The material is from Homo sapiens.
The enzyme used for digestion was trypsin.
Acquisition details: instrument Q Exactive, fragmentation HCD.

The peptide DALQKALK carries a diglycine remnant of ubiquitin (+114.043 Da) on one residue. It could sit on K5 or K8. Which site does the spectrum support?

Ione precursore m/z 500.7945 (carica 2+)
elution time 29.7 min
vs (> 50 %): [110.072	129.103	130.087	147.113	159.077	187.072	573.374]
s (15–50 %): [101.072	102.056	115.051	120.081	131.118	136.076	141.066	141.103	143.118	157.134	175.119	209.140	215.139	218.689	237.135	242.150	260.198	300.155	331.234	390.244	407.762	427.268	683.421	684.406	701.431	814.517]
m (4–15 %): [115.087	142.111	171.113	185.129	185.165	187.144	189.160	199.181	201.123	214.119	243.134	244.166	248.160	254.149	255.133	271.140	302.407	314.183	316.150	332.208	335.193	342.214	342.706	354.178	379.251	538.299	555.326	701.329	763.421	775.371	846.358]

Looking at y1 at 147.113, y2 at 260.198 and y3 at 331.234, the match is with K5, not with K8. Position of the modification: K5. Written out: DALQK[+114.0429]ALK.

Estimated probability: 0.99
Fragment annotation:
147.113 y1
260.198 y2
331.234 y3
573.374 y4
701.431 y5
814.517 y6
407.762 y6(2+)
187.072 b2
300.155 b3
129.103 y1-H2O
130.087 y1-NH3
684.406 y5-NH3
342.706 y5-NH3(2+)
159.077 a2
157.134 internal AL-CO
185.129 internal AL
242.150 internal LQ
314.183 internal K[+114.0429]A
427.268 internal K[+114.0429]AL
555.326 internal ALQK[+114.0429]
101.072 Imm-Q